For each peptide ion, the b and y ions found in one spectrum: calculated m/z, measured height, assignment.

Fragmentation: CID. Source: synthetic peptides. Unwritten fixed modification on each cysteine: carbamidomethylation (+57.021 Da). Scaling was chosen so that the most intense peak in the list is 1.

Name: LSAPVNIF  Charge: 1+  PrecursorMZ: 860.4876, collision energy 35
695.409 ... 0.83 (b7)
660.372 ... 0.55 (y6)
589.334 ... 1.00 (y5)
582.325 ... 0.11 (b6)
492.282 ... 0.02 (y4)
468.282 ... 0.04 (b5)
393.213 ... 0.02 (y3)

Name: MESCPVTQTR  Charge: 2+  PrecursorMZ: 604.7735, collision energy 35
1077.499 ... 0.03 (y9)
1034.428 ... 0.02 (b9)
948.457 ... 0.50 (y8)
933.380 ... 0.03 (b8)
861.425 ... 0.15 (y7)
805.322 ... 0.03 (b7)
704.274 ... 0.07 (b6)
701.394 ... 1.00 (y6)
539.253 ... 0.03 (y9^2+)
508.153 ... 0.17 (b4)
505.273 ... 0.20 (y4)
474.732 ... 0.13 (y8^2+)
431.216 ... 0.07 (y7^2+)
404.225 ... 0.08 (y3)
351.201 ... 0.04 (y6^2+)
348.122 ... 0.07 (b3)
276.167 ... 0.06 (y2)
261.090 ... 0.20 (b2)

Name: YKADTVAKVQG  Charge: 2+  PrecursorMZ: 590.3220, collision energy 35
976.546 ... 0.26 (b9)
888.479 ... 1.00 (y9)
877.478 ... 0.17 (b8)
817.441 ... 0.25 (y8)
749.383 ... 0.15 (b7)
702.414 ... 0.26 (y7)
678.346 ... 0.21 (b6)
601.367 ... 0.12 (y6)
579.277 ... 0.04 (b5)
552.806 ... 0.24 (b10^2+)
508.790 ... 0.25 (y10^2+)
502.298 ... 0.28 (y5)
488.777 ... 0.04 (b9^2+)
478.230 ... 0.19 (b4)
444.743 ... 0.02 (y9^2+)
431.261 ... 0.14 (y4)
363.203 ... 0.10 (b3)
339.676 ... 0.01 (b6^2+)
303.166 ... 0.06 (y3)
292.166 ... 0.28 (b2)
204.098 ... 0.05 (y2)

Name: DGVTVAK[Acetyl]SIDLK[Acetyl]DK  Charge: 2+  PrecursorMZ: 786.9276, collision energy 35
1426.742 ... 0.12 (b13)
1311.715 ... 0.17 (b12)
1301.731 ... 0.17 (y11)
1200.683 ... 0.22 (y10)
1141.610 ... 0.14 (b11)
1101.615 ... 1.00 (y9)
1030.578 ... 0.52 (y8)
1028.526 ... 0.15 (b10)
913.499 ... 0.08 (b9)
860.472 ... 0.99 (y7)
800.415 ... 0.06 (b8)
773.440 ... 0.25 (y6)
729.414 ... 0.04 (y13^2+)
713.875 ... 0.06 (b13^2+)
713.383 ... 0.40 (b7)
700.903 ... 0.04 (y12^2+)
660.356 ... 0.59 (y5)
656.361 ... 0.02 (b12^2+)
651.369 ... 0.30 (y11^2+)
600.845 ... 0.04 (y10^2+)
551.311 ... 0.07 (y9^2+)
545.329 ... 0.22 (y4)
543.277 ... 0.10 (b6)
515.793 ... 0.02 (y8^2+)
514.767 ... 0.01 (b10^2+)
472.240 ... 0.06 (b5)
432.245 ... 0.24 (y3)
430.740 ... 0.03 (y7^2+)
373.172 ... 0.08 (b4)
357.195 ... 0.02 (b7^2+)
272.124 ... 0.04 (b3)
262.140 ... 0.08 (y2)

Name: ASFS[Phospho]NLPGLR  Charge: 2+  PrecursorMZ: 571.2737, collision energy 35
983.471 ... 0.01 (y8)
967.428 ... 0.06 (b9)
836.403 ... 0.06 (y7)
797.323 ... 0.02 (b7)
700.270 ... 0.16 (b6)
669.404 ... 0.05 (y6)
587.186 ... 0.02 (b5)
555.361 ... 0.09 (y5)
535.755 ... 0.08 (y9^2+)
492.239 ... 0.09 (y8^2+)
473.143 ... 0.02 (b4)
442.277 ... 1.00 (y4)
345.224 ... 0.07 (y3)
288.203 ... 0.04 (y2)
175.119 ... 0.06 (y1)

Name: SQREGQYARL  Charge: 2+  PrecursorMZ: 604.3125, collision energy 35
992.527 ... 0.01 (y8)
920.422 ... 0.55 (b8)
849.385 ... 0.28 (b7)
836.426 ... 0.79 (y7)
707.383 ... 0.82 (y6)
686.322 ... 0.39 (b6)
650.362 ... 0.15 (y5)
560.797 ... 0.18 (y9^2+)
558.263 ... 0.18 (b5)
538.765 ... 1.00 (b9^2+)
522.303 ... 0.29 (y4)
501.242 ... 0.29 (b4)
496.767 ... 0.26 (y8^2+)
460.715 ... 0.09 (b8^2+)
425.196 ... 0.04 (b7^2+)
418.717 ... 0.03 (y7^2+)
372.199 ... 0.28 (b3)
359.240 ... 0.14 (y3)
354.195 ... 0.02 (y6^2+)
343.664 ... 0.05 (b6^2+)
325.685 ... 0.03 (y5^2+)
288.203 ... 0.10 (y2)
216.098 ... 0.12 (b2)

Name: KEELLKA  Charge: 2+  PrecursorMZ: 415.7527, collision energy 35
741.451 ... 0.13 (b6)
702.403 ... 0.60 (y6)
613.356 ... 1.00 (b5)
573.361 ... 0.28 (y5)
500.271 ... 0.09 (b4)
444.318 ... 0.11 (y4)
387.187 ... 0.07 (b3)
371.229 ... 0.34 (b6^2+)
351.705 ... 0.04 (y6^2+)
331.234 ... 0.08 (y3)
258.145 ... 0.09 (b2)
218.150 ... 0.25 (y2)

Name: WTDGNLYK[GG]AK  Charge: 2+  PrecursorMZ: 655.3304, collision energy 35
1163.548 ... 0.15 (b9)
1123.574 ... 0.16 (y9)
1092.511 ... 0.14 (b8)
1022.527 ... 0.93 (y8)
907.500 ... 0.31 (y7)
850.478 ... 0.15 (y6)
736.435 ... 0.24 (y5)
687.310 ... 0.12 (b6)
623.351 ... 1.00 (y4)
582.278 ... 0.06 (b9^2+)
574.226 ... 0.11 (b5)
562.291 ... 0.10 (y9^2+)
546.759 ... 0.04 (b8^2+)
511.767 ... 0.16 (y8^2+)
460.288 ... 0.40 (y3)
454.253 ... 0.06 (y7^2+)
403.161 ... 0.07 (b3)
368.721 ... 0.01 (y5^2+)
288.134 ... 0.21 (b2)
218.150 ... 0.10 (y2)